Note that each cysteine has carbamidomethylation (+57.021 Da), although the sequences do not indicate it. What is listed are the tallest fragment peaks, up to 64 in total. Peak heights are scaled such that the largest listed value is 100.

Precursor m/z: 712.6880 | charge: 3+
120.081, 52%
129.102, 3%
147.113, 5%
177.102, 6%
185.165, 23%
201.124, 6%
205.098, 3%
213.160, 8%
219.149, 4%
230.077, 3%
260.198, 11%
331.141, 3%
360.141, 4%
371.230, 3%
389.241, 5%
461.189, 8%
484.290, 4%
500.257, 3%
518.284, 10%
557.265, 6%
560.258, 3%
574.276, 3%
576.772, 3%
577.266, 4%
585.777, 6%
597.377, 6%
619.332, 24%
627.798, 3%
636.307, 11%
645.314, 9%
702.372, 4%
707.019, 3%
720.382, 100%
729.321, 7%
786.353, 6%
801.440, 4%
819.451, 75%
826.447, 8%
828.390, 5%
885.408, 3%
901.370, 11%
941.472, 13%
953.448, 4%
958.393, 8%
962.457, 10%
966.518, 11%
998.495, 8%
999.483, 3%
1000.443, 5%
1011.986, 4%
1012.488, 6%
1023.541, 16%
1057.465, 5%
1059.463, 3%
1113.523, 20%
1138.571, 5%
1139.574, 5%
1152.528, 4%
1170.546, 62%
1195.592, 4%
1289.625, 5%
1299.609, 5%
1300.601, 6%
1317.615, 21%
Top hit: IVDRIDNDGDGFVTTEELK
Probability: 99%
Calculated mass: 2135.0382 Da; Error: +1.8 ppm; Intensity explained: 86%; Backbone bonds with an ion: 16 of 18; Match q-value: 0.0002; Protein: Reticulocalbin-1 (RCN1, Q15293)
Peak annotations: imm F (120.081), y1-H2O (129.102), y1 (147.113), int(GF-CO) (177.102), a2 (185.165), int(VT) (201.124), int(GF) (205.098), b2 (213.160), int(DN) (230.077), y2 (260.198), int(TEE) (360.141), y3-H2O (371.230), y3 (389.241), int(TTEE) (461.189), b4 (484.290), y4 (518.284), b10 2+ (557.265), b11-H2O 2+ (576.772), b11-NH3 2+ (577.266), b11 2+ (585.777), b5 (597.377), y5 (619.332), y6-H2O (702.372), parent-NH3 3+ (707.019), y6 (720.382), y7-H2O (801.440), y7 (819.451), b7 (826.447), b8 (941.472), y17-H2O 2+ (953.448), y17 2+ (962.457), y8 (966.518), b9 (998.495), y18 2+ (1011.986), y18 2+ iso1 (1012.488), y9 (1023.541), b10 (1113.523), y10 (1138.571), y10 iso1 (1139.574), b11-H2O (1152.528), b11 (1170.546), y11 (1195.592), a12 (1289.625), b12-H2O (1299.609), b12 (1317.615)

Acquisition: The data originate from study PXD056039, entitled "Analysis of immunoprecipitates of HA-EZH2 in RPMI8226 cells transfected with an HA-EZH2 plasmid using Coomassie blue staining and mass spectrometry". Derived from Homo sapiens. Experimental condition: strain: RPMI8226; material: myeloma cell line immunoprecipitate; genotype: transfected with HA-EZH2 plasmid; treatment: anti-HA immunoprecipitation (bait HA-EZH2); extract: anti-HA immunoprecipitate, SDS-PAGE gel band, trypsin digest. The peptides come from proteins digested with trypsin. Instrument: LTQ Orbitrap, HCD.